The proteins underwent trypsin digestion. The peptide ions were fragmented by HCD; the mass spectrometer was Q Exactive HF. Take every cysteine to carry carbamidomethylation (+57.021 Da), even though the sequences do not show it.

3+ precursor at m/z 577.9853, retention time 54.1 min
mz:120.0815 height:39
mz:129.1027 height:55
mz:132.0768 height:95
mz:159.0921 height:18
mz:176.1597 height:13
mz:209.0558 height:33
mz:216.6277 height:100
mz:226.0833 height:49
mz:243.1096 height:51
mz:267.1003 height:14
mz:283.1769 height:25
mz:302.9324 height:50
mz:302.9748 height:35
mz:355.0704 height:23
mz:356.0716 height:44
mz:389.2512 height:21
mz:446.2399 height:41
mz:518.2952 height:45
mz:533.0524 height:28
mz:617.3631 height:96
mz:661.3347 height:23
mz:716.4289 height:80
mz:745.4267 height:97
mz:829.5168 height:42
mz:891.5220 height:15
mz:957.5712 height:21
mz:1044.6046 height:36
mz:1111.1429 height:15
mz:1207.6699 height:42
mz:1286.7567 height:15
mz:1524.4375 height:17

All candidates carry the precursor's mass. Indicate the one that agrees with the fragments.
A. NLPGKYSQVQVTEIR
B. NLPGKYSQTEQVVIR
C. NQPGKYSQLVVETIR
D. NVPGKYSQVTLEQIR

C, which is NQPGKYSQLVVETIR.

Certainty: 0.99
Identified fragments: y13++ = 745.43, y5 = 617.36, y6 = 716.43, b2 = 243.11, b2-NH3 = 226.08, y4 = 518.30, y10 = 1207.67, y7 = 829.52, PGKY internal = 446.24, y9 = 1044.60, PGK internal = 283.18, PGKYSQ internal = 661.33, y8 = 957.57, y3 = 389.25